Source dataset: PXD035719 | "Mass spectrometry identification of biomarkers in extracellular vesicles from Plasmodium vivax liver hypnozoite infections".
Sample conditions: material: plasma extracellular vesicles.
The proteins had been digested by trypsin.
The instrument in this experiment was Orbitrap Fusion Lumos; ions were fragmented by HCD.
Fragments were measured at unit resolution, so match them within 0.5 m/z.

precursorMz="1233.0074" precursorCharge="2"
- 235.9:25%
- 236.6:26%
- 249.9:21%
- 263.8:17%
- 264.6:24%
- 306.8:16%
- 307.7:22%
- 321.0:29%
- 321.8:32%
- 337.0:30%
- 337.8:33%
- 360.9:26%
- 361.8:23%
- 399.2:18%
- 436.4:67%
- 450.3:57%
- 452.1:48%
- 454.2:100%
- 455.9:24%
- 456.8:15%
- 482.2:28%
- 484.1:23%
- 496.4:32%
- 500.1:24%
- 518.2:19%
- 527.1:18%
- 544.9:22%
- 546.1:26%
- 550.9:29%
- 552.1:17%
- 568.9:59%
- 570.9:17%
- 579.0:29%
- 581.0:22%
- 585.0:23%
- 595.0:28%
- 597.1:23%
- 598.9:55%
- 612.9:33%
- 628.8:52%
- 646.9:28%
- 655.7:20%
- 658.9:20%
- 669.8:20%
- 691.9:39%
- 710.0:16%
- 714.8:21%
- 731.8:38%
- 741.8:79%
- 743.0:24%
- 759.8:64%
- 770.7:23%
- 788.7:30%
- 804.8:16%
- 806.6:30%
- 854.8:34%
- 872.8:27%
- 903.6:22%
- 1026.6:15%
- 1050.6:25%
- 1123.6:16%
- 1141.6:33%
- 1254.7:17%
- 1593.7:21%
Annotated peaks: 1050.6: y9, 1593.7: y16
Best candidate: LTYAYFIGGDAGDAFDGYDFGDD - 50%
Neutral mass: 2464.000 Da